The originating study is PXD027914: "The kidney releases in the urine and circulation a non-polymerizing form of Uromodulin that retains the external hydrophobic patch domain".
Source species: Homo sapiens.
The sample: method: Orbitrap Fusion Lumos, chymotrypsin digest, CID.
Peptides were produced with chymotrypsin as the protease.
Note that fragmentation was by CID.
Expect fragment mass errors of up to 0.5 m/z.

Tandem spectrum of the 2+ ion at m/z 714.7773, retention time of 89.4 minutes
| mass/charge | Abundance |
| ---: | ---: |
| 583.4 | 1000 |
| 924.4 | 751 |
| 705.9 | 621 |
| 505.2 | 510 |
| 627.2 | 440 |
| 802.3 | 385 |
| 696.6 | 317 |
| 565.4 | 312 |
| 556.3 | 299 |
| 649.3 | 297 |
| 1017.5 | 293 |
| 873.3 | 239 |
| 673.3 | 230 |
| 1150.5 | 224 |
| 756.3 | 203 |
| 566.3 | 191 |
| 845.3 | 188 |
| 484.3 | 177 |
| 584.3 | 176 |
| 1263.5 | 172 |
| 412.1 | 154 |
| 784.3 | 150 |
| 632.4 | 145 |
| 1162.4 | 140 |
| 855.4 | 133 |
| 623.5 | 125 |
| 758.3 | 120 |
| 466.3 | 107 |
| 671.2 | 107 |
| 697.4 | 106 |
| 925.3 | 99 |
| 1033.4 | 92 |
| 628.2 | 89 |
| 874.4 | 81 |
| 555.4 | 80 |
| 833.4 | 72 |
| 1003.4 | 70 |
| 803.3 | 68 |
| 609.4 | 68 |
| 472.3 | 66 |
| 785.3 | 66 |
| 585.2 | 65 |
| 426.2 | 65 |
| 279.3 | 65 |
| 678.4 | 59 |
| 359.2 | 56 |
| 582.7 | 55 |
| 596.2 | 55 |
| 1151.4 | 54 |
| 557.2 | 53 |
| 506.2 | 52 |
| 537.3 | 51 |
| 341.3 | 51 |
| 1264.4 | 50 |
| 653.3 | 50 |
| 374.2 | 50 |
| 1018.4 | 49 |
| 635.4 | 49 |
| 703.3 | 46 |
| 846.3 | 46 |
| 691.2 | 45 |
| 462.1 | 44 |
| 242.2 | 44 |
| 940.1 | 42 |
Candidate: FYN[+0.9840]GTSMAC[+57.0215]ETF
Confidence: 90%
Chemical formula: C62H85N13O22S2
Precursor mass error: +1.9 ppm
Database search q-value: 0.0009
Protein: Protein AMBP (AMBP, P02760)
Position in protein: 248-259
Observed mass: 1427.540 Da
Stretches of unproven order: F1-N3, G4-T5
Annotated peaks: 627.2: y5 | 758.3: y6 | 845.3: y7 | 1003.4: y9 | 426.2: b3 | 584.3: b5 | 671.2: b6 | 802.3: b7 | 873.3: b8 | 1033.4: b9 | 1162.4: b10 | 1263.5: b11 | 609.4: y5-H2O | 466.3: b4-NH3 | 653.3: b6-H2O | 784.3: b7-H2O | 855.4: b8-H2O | 556.3: y4 or a5 | 705.9: precursor-H2O++ | 585.2: b5 isotope | 628.2: y5 isotope | 803.3: b7 isotope | 846.3: y7 isotope | 874.4: b8 isotope